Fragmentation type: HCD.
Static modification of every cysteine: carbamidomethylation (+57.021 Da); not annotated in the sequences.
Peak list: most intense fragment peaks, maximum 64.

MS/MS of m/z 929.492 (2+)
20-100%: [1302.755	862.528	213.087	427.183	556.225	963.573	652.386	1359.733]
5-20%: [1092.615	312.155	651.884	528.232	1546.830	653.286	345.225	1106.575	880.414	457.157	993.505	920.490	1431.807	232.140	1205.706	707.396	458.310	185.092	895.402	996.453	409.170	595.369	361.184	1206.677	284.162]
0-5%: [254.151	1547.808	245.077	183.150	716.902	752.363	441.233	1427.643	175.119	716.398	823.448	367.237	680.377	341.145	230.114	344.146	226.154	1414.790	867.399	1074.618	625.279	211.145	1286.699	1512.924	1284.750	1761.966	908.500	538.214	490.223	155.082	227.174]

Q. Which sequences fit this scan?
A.
1. PDVDEPLETPLGHILGR, very high

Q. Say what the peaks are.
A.
175.12,y1
183.15,int PL-CO
185.09,a2
211.15,int PL
213.09,b2
227.17,int IL
232.14,y2
245.08,int DE
284.16,a3
312.16,b3
344.15,int VDE
345.23,y3
409.17,b4-H2O
427.18,b4
441.23,int PLET
458.31,y4
528.23,a5
538.21,b5-H2O
556.23,b5
595.37,y5
625.28,a6
651.88,y12 2+
652.39,y6
653.29,b6
707.40,y13-H2O 2+
716.40,y13 2+
716.90,y13 2+ isotope
823.45,y15 2+
862.53,y8
895.40,b8
920.49,p-H2O 2+
963.57,y9
996.45,b9
1074.62,y10-H2O
1092.62,y10
1205.71,y11
1284.75,y12-H2O
1302.76,y12
1431.81,y13
1546.83,y14